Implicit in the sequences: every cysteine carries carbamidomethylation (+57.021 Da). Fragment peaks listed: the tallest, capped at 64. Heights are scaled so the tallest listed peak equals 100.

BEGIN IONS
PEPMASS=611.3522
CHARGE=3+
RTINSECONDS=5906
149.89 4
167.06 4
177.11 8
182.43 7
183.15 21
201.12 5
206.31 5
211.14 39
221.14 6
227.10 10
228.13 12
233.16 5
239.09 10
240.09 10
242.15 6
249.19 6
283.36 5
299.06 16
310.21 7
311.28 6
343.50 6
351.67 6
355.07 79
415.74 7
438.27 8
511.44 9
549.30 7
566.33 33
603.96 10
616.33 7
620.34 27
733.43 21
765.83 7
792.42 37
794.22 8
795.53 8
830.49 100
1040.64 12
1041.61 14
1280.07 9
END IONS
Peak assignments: 620.34 [y5], 733.43 [y6 +I], 830.49 [y7 +P], 415.74 [y7 2+], 1040.64 [y9 +PL], 211.14 [b2 +PL], 310.21 [b3 +V], 438.27 [b4 +Q], 566.33 [b5 +Q], 792.42 [b7 +PE], 549.30 [b5-NH3], 183.15 [a2], 227.10 [int(PE)], 228.13 [int(VQ)], 242.15 [int(IQ)]
Top candidate: PLVQQPEPLPIQVAFR [99%]
Modifications: none | Chemical formula: C86H138N22O22 | Monoisotopic mass: 1831.0356 Da | Matched intensity: 57% | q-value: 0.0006

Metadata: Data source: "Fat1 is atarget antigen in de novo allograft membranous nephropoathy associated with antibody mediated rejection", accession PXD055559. Material from Homo sapiens was analysed. The sample: material: kidney allograft glomeruli (laser-microdissected, FFPE). Digestion of the proteins employed trypsin. Instrument for these spectra: Q Exactive.